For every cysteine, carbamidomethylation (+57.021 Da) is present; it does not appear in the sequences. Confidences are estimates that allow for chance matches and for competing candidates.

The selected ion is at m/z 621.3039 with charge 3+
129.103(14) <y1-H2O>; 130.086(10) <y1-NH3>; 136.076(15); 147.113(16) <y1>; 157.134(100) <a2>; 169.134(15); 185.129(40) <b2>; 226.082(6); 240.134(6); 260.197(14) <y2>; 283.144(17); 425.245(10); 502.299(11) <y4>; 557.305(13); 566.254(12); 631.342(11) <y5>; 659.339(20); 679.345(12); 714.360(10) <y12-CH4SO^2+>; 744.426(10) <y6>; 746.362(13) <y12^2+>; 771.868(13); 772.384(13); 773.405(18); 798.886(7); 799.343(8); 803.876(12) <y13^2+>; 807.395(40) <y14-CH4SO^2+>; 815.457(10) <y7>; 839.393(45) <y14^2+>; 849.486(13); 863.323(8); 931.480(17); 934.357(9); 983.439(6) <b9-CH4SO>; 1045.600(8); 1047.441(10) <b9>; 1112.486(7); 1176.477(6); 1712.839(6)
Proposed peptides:
* ALADEERM[Oxidation]DALENQLK (confidence 99%)
Modifications: oxidation on M8; Molecular formula: C76H128N22O30S; Theoretical neutral mass: 1860.8887 Da; Intensity explained: 59%; Measured neutral mass: 1860.890 Da; Order not fixed by the main ion series: A1-L2, E5-D9, N13-Q14

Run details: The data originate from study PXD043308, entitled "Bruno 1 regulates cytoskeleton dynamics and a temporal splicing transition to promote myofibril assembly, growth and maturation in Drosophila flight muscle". Species of origin: Drosophila melanogaster. Recorded for this sample: material: flight muscle. Digestion: trypsin. Setup: Q Exactive HF, HCD.